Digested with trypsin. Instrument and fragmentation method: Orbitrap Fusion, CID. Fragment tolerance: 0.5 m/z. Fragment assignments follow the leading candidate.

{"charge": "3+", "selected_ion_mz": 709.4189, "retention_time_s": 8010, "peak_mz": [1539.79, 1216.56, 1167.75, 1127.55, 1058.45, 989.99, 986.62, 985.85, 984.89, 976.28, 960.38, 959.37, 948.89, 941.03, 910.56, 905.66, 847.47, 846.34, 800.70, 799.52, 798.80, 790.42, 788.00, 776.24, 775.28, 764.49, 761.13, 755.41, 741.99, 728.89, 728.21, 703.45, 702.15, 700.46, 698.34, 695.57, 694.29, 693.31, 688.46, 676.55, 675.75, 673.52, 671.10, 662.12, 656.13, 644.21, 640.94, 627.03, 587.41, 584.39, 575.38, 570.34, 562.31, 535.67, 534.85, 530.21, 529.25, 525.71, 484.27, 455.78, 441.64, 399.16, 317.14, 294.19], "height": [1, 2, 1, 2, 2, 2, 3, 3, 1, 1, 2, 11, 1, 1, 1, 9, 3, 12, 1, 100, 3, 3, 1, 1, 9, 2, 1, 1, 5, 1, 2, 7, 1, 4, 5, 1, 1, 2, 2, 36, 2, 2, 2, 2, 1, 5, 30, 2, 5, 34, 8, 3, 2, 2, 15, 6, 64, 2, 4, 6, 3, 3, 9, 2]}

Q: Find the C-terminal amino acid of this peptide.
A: Residue: arginine (R).

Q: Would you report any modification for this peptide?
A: Yes - a TMT 6/10/11-plex tag on the N-terminus and a TMT 6/10/11-plex tag on K1.

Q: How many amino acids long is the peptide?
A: It has 16 residues.

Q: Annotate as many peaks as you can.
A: 317.14 -> y3, 529.25 -> y5, 644.21 -> y6, 775.28 -> y7, 846.34 -> y8, 959.37 -> y9, 1058.45 -> y10, 1216.56 -> y12, 1539.79 -> y15, 587.41 -> b1, 294.19 -> b1^2, 399.16 -> b3^2, 455.78 -> b4^2, 484.27 -> b5^2, 534.85 -> b6^2, 1167.75 -> b7, 584.39 -> b7^2, 640.94 -> b8^2, 676.55 -> b9^2, 741.99 -> b10^2, 799.52 -> b11^2, 905.66 -> b13^2, 790.42 -> b11-H2O^2, 703.45 -> prec-H2O^3, 530.21 -> y5+i, 776.24 -> y7+i, 847.47 -> y8+i, 960.38 -> y9+i

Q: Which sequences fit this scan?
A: (+229.16)-K(+229.16)PLIGTVLAMDPDAAR
Conf.: high

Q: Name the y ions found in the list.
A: y3, y5, y6, y7, y8, y9, y10, y12 and y15.

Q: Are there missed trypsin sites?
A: None.

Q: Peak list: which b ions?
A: b1, b3, b4, b5, b6, b7, b8, b9, b10, b11 and b13.

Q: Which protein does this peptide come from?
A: Cadherin-5 (CDH5, P33151), residues 387 to 402.